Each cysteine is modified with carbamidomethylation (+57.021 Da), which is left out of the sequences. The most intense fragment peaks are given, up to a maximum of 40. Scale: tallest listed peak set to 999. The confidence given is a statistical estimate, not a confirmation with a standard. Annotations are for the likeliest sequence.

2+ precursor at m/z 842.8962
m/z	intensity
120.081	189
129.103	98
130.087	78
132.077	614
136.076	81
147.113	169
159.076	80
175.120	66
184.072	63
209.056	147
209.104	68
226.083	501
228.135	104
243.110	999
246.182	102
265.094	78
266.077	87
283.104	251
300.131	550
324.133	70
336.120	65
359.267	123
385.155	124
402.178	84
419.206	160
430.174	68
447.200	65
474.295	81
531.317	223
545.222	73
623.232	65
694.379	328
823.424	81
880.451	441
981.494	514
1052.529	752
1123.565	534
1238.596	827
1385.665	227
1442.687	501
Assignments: 147.113 -> y1 +K, 246.182 -> y2 +V, 359.267 -> y3 +L, 474.295 -> y4 +D, 531.317 -> y5 +G, 694.379 -> y6 +Y, 823.424 -> y7 +E, 880.451 -> y8 +G, 981.494 -> y9 +T, 1052.529 -> y10 +A, 1123.565 -> y11 +A, 1238.596 -> y12 +N(deam), 1385.665 -> y13 +F, 1442.687 -> y14 +G, 243.110 -> b2 +NQ, 300.131 -> b3 +G, 447.200 -> b4 +F, 129.103 -> y1-H2O, 130.087 -> y1-NH3, 226.083 -> b2-NH3, 283.104 -> b3-NH3, 430.174 -> b4-NH3, 419.206 -> a4, 159.076 -> internal TG, 336.120 -> internal YGD, 120.081 -> immonium F, 136.076 -> immonium Y
Suggested sequence: NQGFN(deam)AATGEYGDLVK (almost certain)
Theoretical neutral mass: 1683.7740 Da
Precursor error: +2.3 ppm
Intensity explained: 83%
Protein: Chaperonin GroEL (groL2, A0ABY3Z609)
Protein positions: 475-490
Protein's organism: Streptomyces rimosus
Neutral mass: 1683.778 Da

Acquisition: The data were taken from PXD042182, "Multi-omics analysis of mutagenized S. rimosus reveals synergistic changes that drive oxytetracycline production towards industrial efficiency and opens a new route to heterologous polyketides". Sample species: Streptomyces rimosus subsp. rimosus. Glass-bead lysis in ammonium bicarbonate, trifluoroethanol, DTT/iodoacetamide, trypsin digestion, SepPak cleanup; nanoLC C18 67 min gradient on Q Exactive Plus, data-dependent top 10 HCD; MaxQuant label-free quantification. enzyme=trypsin. Charge deconvolution was applied to those fragments whose charge was readable.